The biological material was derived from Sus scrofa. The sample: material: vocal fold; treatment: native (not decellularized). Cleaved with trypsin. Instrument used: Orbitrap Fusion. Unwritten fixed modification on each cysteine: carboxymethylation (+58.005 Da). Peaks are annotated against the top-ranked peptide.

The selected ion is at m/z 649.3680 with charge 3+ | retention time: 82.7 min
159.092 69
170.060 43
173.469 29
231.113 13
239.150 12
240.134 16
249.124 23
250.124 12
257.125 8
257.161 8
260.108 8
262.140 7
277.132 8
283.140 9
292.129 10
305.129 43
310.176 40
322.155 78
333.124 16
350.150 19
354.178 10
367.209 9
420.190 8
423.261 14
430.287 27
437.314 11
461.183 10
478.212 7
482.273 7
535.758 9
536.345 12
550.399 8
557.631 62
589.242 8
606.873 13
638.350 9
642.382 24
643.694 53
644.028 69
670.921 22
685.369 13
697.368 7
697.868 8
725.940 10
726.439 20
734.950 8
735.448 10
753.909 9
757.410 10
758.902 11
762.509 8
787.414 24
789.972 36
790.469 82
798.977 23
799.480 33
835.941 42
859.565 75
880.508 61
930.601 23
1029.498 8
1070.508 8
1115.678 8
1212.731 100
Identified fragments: [(310.176, "y2+ +YK"), (423.261, "y3+ +I"), (536.345, "y4+ +L"), (762.509, "y6+ +LL"), (859.565, "y7+ +P"), (430.287, "y7++"), (930.601, "y8+ +A"), (1115.678, "y10+ +GQ"), (1212.731, "y11+ +P"), (606.873, "y11++"), (670.921, "y12++ +K"), (734.950, "y13++ +Q"), (798.977, "y14++ +Q"), (880.508, "y15++ +Y"), (350.150, "b2+ +WY"), (478.212, "b3+ +Q"), (726.439, "y13-NH3++"), (790.469, "y14-NH3++"), (461.183, "b3-NH3+"), (589.242, "b4-NH3+"), (1070.508, "b9-NH3+"), (535.758, "b9-NH3++"), (697.368, "b12-NH3++"), (753.909, "b13-NH3++"), (322.155, "a2+"), (643.694, "prec-NH3+++"), (257.125, "int QQ"), (257.161, "int QK"), (283.140, "int PGQ"), (292.129, "int YQ"), (354.178, "int PGQA"), (420.190, "int YQQ"), (437.314, "int PLLL"), (482.273, "int QQKP"), (550.399, "int PLLLI"), (159.092, "immonium W"), (644.028, "prec-NH3+++ iso1"), (697.868, "b12-NH3++ iso1"), (735.448, "y13++ iso1"), (799.480, "y14++ iso1")]
Top candidate: WYQQKPGQAPLLLIYK
Estimated confidence: near certain, 99%
Mods: none; Theoretical neutral mass: 1945.0826 Da; Error: -0.2 ppm; Explained intensity: 67%; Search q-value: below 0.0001